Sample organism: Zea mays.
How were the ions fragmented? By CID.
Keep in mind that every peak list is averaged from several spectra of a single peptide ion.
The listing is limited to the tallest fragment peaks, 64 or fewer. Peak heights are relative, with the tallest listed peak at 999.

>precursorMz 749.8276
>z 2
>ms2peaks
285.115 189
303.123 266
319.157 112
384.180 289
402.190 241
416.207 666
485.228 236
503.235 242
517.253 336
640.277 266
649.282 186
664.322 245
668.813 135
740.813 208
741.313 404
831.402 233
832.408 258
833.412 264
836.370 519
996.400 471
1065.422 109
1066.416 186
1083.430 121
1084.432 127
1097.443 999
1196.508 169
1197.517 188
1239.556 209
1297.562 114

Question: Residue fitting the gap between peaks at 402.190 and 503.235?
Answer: A gap of 101.045 fits threonine (T), residue mass 101.048.

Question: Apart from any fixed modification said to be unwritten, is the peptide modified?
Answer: Yes, modified as follows: carbamidomethylation on C6.

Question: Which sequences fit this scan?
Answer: SNTVTC(+57.02)GDFTPDGK (confident)

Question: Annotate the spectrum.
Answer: 1097.443 y10 | 416.207 y4 | 836.370 y8 | 996.400 y9 | 741.313 prec-17(2+) | 517.253 y5 | 384.180 b4-18 | 640.277 y12-18(2+) | 303.123 b3 | 664.322 y6 | 503.235 b5 | 402.190 b4 | 485.228 b5-18 | 740.813 prec-18(2+) | 285.115 b3-18 | 1197.517 y11+i | 649.282 y12(2+) | 1066.416 b10-17 | 1196.508 y11 | 1084.432 b10+i | 1083.430 b10 | 1297.562 y12 | 319.157 y3 | 1065.422 b10-18